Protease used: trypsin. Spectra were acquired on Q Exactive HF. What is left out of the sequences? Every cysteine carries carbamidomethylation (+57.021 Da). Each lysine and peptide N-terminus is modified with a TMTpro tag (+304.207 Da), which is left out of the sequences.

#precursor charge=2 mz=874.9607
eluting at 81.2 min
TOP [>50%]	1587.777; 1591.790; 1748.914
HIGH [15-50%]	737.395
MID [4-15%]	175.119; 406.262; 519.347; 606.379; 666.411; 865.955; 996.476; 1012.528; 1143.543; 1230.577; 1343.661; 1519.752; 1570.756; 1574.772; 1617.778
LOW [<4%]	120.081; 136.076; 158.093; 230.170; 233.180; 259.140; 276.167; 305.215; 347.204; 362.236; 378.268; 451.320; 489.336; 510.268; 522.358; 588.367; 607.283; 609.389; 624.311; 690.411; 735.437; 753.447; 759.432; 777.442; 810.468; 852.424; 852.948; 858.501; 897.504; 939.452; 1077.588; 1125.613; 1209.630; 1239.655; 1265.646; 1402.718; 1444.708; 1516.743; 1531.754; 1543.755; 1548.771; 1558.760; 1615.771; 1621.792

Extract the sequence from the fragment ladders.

The precursor at m/z 874.9607, charge 2+, has a neutral mass of 1747.907 Da.

The y series is read from the C-terminus and starts from water plus a proton (19.018):
y1 175.119: +156.101 = R
y2 276.167: +101.048 = T
y3 347.204: +71.037 = A
y4 510.268: +163.064 = Y
y5 624.311: +114.043 = N
y6 737.395: +113.084 = L/I
y7 852.424: +115.029 = D
y8 939.452: +87.028 = S
y9 996.476: +57.024 = G
y10 1143.543: +147.067 = F
y11 1230.577: +87.034 = S
y12 1343.661: +113.084 = L/I
From the last y ion to the whole peptide (MH+): 405.25 = T with the terminal +304.21

With a proton (1.007) as the starting point, the b ladder from the N-terminus reads:
b1 406.262: +405.255 = T with the terminal +304.21
b2 519.347: +113.085 = L/I
b3 606.379: +87.032 = S
b4 753.447: +147.068 = F
b5 810.468: +57.021 = G
b6 897.504: +87.036 = S
b7 1012.528: +115.024 = D
b8 1125.613: +113.085 = L/I
b9 1239.655: +114.042 = N
b10 1402.718: +163.063 = Y
From: last b ion; to: whole peptide (MH+ - H2O); difference: 328.19 = residues left unassigned

Match: TLSFGSDLNYATR, calculated mass 1747.907 Da. The ladders do not distinguish L from I.

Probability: 99%
Matched peaks:
* 175.119 = y1
* 276.167 = y2
* 347.204 = y3
* 510.268 = y4
* 624.311 = y5
* 737.395 = y6
* 852.424 = y7
* 939.452 = y8
* 996.476 = y9
* 1143.543 = y10
* 1230.577 = y11
* 1343.661 = y12
* 406.262 = b1
* 519.347 = b2
* 606.379 = b3
* 753.447 = b4
* 810.468 = b5
* 897.504 = b6
* 1012.528 = b7
* 1125.613 = b8
* 1239.655 = b9
* 1402.718 = b10
* 158.093 = y1-NH3
* 259.140 = y2-NH3
* 607.283 = y5-NH3
* 588.367 = b3-H2O
* 735.437 = b4-H2O
* 378.268 = a1
* 865.955 = parent-H2O++
* 1748.914 = parent
* 120.081 = imm(F)
* 136.076 = imm(Y)
* 305.215 = cleaved tag